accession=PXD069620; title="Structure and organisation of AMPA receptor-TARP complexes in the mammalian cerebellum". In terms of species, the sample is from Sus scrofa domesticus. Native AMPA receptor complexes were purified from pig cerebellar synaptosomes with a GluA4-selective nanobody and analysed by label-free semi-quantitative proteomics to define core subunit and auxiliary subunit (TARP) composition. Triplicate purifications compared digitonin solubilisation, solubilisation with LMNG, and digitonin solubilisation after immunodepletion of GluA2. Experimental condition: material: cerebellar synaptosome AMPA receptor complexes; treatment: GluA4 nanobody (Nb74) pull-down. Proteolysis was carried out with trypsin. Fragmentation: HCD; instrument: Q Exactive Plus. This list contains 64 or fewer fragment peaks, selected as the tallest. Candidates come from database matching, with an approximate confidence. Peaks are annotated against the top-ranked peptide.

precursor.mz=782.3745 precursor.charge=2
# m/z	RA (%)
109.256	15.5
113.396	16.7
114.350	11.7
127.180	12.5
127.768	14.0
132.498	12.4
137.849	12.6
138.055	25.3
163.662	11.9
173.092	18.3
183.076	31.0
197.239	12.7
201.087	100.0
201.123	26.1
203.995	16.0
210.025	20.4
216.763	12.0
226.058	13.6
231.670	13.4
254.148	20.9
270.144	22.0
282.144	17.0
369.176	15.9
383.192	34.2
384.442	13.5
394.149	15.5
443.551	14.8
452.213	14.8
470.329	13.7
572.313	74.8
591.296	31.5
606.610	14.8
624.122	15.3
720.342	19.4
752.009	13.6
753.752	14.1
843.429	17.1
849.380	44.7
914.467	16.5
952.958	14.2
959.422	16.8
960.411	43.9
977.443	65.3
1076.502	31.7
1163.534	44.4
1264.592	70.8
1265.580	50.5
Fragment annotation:
591.30 → y5
720.34 → y6
849.38 → y7
977.44 → y8
1076.50 → y9
1163.53 → y10
1264.59 → y11
201.09 → b2
959.42 → y8-H2O
960.41 → y8-NH3
183.08 → b2-H2O
282.14 → b3-H2O
383.19 → b4-H2O
173.09 → a2
201.12 → internal-VT
Ranking:
  EAVTSVQEESDLEK - 99%
Modifications: none; Measured neutral mass: 1562.734 Da